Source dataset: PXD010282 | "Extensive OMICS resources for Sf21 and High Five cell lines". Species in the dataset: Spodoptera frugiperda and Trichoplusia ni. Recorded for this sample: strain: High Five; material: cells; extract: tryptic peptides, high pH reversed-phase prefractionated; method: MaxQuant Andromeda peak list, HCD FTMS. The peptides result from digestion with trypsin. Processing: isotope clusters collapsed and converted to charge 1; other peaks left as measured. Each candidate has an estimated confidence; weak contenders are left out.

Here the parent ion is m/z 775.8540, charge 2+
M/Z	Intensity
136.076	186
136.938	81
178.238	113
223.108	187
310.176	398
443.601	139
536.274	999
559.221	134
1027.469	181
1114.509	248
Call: VSSYSGAAYEPEYK
Certainty: strong
Competing matches: n/a
Molecular formula: C70H99N15O25; Mass error: -0.1 ppm; Share of listed intensity explained: 75%; Backbone bonds with an ion: 4 of 13; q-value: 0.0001; Species: Trichoplusia ni; Neutral mass: 1549.693 Da; Residues whose order the peaks leave open: V1-Y4, G6-E10, P11-E12, Y13-K14
Fragment ions: 136.076 is imm. Y | 310.176 is y2 | 536.274 is y4 | 1027.469 is y9 | 1114.509 is y10